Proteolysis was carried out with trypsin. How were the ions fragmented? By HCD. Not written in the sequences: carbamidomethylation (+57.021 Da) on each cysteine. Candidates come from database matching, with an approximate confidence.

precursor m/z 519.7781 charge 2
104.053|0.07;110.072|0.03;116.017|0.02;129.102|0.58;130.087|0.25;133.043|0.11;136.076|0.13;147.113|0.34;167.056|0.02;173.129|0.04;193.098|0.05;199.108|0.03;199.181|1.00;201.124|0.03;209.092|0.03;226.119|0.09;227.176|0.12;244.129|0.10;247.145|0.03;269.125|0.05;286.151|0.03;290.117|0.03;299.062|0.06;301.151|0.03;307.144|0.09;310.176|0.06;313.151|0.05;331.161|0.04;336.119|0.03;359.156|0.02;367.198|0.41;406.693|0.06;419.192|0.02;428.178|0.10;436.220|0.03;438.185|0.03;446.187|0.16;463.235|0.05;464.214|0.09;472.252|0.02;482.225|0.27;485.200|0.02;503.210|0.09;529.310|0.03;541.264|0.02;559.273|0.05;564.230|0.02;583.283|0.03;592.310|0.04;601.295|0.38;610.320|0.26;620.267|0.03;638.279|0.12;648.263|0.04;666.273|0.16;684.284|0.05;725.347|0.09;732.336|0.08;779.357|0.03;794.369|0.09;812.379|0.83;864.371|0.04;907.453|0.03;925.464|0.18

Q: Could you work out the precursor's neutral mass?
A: 1037.542 Da, obtained as 2 × (m/z − 1.00728).

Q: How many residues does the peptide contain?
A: Length: 9 residues.

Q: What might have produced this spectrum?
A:
1. IISDKDGYK (secure, 99%)

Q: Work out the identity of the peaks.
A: 147.113 y1+; 310.176 y2+; 367.198 y3+; 482.225 y4+; 610.320 y5+; 725.347 y6+; 812.379 y7+; 406.693 y7++; 925.464 y8+; 463.235 y8++; 227.176 b2+; 129.102 y1-H2O+; 130.087 y1-NH3+; 464.214 y4-H2O+; 592.310 y5-H2O+; 794.369 y7-H2O+; 907.453 y8-H2O+; 199.181 a2+; 173.129 int IS-CO; 201.124 int IS; 244.129 int DK; 301.151 int KDG; 313.151 int SDK-H2O; 331.161 int SDK; 336.119 int DGY; 359.156 int DKD; 446.187 int SDKD; 136.076 immonium Y

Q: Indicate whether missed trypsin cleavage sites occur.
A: Yes: after K5 (1 in all).

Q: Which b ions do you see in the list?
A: b2.

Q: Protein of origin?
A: Dipeptidyl peptidase 4 (Dpp4, P28843), residues 368 to 376.